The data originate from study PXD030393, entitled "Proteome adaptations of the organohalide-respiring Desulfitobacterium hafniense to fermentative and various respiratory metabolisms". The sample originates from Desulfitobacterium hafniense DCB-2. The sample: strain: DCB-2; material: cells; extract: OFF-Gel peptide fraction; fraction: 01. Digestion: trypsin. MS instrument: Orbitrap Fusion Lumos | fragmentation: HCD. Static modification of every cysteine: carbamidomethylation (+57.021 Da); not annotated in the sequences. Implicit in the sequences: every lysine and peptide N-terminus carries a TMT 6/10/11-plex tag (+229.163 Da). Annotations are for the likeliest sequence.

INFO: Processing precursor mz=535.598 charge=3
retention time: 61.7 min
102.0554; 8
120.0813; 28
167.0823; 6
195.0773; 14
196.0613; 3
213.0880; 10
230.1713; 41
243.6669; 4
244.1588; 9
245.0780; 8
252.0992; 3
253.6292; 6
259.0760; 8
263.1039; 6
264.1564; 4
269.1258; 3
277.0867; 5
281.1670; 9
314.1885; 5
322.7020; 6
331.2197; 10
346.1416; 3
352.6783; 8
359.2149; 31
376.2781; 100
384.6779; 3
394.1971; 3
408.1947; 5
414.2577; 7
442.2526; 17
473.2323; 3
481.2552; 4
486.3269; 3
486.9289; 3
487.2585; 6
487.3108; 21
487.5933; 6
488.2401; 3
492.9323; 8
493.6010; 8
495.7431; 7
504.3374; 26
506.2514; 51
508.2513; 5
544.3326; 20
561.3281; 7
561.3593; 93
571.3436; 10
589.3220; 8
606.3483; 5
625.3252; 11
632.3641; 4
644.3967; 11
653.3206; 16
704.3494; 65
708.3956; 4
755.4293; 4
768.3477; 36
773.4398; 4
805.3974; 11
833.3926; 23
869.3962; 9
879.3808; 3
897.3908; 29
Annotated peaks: 376.2781 y1+ +K | 504.3374 y2+ +Q | 561.3593 y3+ +G | 708.3956 y4+ +M(+15.99) | 359.2149 b1+ +E | 506.2514 b2+ +M(+15.99) | 653.3206 b3+ +F | 768.3477 b4+ +D | 897.3908 b5+ +E | 486.3269 y2-H2O+ | 487.3108 y2-NH3+ | 244.1588 y2-NH3++ | 544.3326 y3-NH3+ | 644.3967 y4-CH4SO+ | 773.4398 y5-CH4SO+ | 442.2526 b2-CH4SO+ | 488.2401 b2-H2O+ | 589.3220 b3-CH4SO+ | 704.3494 b4-CH4SO+ | 833.3926 b5-CH4SO+ | 879.3808 b5-H2O+ | 331.2197 a1+ | 625.3252 a3+ | 869.3962 a5+ | 245.0780 internal-DE | 259.0760 internal-EM(+15.99)-H2O | 263.1039 internal-FD | 277.0867 internal-EM(+15.99) | 102.0554 Imm-E | 120.0813 Imm-F | 230.1713 cleaved tag
Likeliest peptide: EM(+15.99)FDEM(+15.99)GQK (almost certain)
PTMs: oxidation on M2 and oxidation on M6
Molecular formula: C62[13C]8H111N13[15N]2O23S2
Monoisotopic mass: 1603.7628 Da
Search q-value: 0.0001
Precursor neutral mass: 1603.772 Da
Residues the ladder does not order: none